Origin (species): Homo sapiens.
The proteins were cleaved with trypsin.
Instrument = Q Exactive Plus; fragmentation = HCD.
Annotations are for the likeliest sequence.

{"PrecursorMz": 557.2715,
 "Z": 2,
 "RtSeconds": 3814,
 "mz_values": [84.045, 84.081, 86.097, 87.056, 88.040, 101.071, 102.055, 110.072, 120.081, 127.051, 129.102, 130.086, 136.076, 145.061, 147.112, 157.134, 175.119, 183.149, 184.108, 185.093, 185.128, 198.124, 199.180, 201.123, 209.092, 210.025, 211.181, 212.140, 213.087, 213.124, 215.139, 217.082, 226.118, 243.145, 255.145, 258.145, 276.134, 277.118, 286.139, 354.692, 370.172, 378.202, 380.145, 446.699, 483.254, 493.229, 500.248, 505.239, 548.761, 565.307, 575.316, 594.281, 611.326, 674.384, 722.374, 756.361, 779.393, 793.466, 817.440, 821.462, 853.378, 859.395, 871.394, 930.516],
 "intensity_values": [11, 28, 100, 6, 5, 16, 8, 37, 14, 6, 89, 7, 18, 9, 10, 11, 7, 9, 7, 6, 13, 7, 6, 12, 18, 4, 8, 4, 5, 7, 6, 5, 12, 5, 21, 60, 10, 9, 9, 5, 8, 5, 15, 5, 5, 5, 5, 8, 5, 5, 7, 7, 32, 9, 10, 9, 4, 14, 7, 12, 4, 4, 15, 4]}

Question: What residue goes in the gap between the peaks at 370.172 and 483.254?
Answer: Measured gap 113.082 versus residue mass 113.084: a match to leucine or isoleucine (L/I).

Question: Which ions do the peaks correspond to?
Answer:
- 255.145: y2 +HV
- 370.172: y3 +D
- 483.254: y4 +L
- 756.361: y6 +SW
- 871.394: y7 +D
- 500.248: y8++ +K
- 243.145: b2 +NK
- 859.395: b7
- 853.378: y7-H2O
- 226.118: b2-NH3
- 87.056: a1
- 548.761: precursor-NH3++
- 84.081: immonium K-NH3
- 86.097: immonium L/I
- 88.040: immonium D
- 110.072: immonium H

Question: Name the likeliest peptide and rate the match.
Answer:
1. NKDSWLDHV, 99%

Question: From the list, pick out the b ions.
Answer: b2 and b7.